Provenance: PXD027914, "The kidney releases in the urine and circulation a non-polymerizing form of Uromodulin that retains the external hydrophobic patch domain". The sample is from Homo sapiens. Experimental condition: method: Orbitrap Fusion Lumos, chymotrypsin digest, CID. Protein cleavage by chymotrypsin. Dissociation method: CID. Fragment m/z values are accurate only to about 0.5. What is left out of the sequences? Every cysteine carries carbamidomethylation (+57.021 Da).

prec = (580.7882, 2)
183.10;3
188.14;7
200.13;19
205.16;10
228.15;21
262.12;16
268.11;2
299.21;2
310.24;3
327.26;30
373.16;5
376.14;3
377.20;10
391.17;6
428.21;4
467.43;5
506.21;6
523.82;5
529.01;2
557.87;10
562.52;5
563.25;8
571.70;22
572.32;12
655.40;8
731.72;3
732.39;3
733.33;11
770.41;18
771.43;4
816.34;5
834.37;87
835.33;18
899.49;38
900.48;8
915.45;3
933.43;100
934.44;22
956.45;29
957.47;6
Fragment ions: 205.16: y1 +W; 262.12: y2 +G; 391.17: y3 +E; 506.21: y4 +D; 733.33: y6 +RA; 834.37: y7 +T; 933.43: y8 +V; 467.43: y8^2; 523.82: y9^2 +L; 228.15: b2 +NL; 327.26: b3 +V; 428.21: b4 +T; 655.40: b6 +RA; 770.41: b7 +D; 899.49: b8 +E; 956.45: b9 +G; 373.16: y3-18; 816.34: y7-18; 915.45: y8-18; 310.24: b3-17; 200.13: a2; 299.21: a3; 571.70: precursor-18^2; 771.43: b7 13C; 835.33: y7 13C; 900.48: b8 13C; 934.44: y8 13C; 957.47: b9 13C
Peptide matches: {"NLVTRADEGW": "confident, 99%"}
Modifications: none | Mass error: -0.3 ppm | Explained intensity: 88% | Backbone bonds with an ion: 8 of 9 | Species: Homo sapiens | Observed mass: 1159.562 Da | Order not fixed by the main ion series: R5-A6